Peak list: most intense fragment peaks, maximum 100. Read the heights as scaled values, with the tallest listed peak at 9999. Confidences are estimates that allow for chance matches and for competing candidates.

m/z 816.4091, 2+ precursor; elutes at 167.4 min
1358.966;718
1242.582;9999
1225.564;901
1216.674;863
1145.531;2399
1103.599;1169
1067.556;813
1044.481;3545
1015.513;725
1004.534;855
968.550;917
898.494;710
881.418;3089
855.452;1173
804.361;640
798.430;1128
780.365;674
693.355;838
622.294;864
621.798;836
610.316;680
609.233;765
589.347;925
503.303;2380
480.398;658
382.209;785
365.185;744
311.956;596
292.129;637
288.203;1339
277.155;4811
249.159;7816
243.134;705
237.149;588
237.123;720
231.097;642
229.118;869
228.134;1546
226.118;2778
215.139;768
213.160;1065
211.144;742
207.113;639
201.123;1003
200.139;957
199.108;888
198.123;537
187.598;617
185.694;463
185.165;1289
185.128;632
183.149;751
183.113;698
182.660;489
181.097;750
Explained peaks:
y2 +LR 288.203
y5 +FEE 693.355
y7 +GM 881.418
y8 +Y 1044.481
y9 +T 1145.531
y10 +P 1242.582
y10(2+) 621.798
b2 +IY 277.155
y10-NH3 1225.564
a2 249.159
int PT-H2O 181.097
int LP-CO 183.149
int PT 199.108
int LP 211.144
int EL-CO 215.139
int EL 243.134
y10(2+) M+1 622.294
Peptide matches:
1. IYLPTYGMFEELR, firm, 99%
Modifications: none; Calculated monoisotopic mass: 1630.8065 Da; Explained intensity: 55%; Protein match: Carbon-nitrogen hydrolase family protein (CT1494, Q8KCC8); Order not fixed by the main ion series: I1-Y2, G7-M8, F9-E11, L12-R13

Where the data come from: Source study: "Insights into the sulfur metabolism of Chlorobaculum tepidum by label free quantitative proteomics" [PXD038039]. Sample origin: Chlorobaculum tepidum TLS. The sample: material: whole cell lysate; time: 20 hours post incubation. Digestion protease: trypsin. Fragmentation by HCD.